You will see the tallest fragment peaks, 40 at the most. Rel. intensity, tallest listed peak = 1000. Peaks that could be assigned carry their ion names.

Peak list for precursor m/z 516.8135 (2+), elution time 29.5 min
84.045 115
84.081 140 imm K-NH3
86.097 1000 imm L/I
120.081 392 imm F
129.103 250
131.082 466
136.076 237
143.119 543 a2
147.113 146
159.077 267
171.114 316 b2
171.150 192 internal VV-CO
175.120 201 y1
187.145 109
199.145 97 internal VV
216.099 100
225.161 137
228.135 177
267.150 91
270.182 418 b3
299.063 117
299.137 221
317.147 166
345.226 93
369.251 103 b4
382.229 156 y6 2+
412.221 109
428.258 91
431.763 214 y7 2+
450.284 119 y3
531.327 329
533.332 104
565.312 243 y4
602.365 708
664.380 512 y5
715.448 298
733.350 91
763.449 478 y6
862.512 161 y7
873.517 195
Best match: GLVVVDFKR, 99%
Mods: none; Monoisotopic mass: 1031.6128 Da; Explained intensity: 53%; Observed mass: 1031.612 Da
Likely interfering peptide: SAGTIASVIGR (2+), giving 159.08 -> b2; 216.10 -> b3; 317.15 -> b4; 345.23 -> y3; 531.33 -> y5; 602.37 -> y6; 715.45 -> y7; 873.52 -> y9

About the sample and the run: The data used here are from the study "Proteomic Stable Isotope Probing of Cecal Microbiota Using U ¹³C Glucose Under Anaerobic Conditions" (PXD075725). Recorded for this sample: organism: mouse cecal microbiota; treatment: 100% U-13C glucose labelling; medium: deoxygenated M9 medium with 0.3 g/L sodium thioglycolate; setting: anaerobic incubation. Proteolysis was carried out with trypsin. MS2 spectra: HCD, acquired on Orbitrap Fusion Lumos.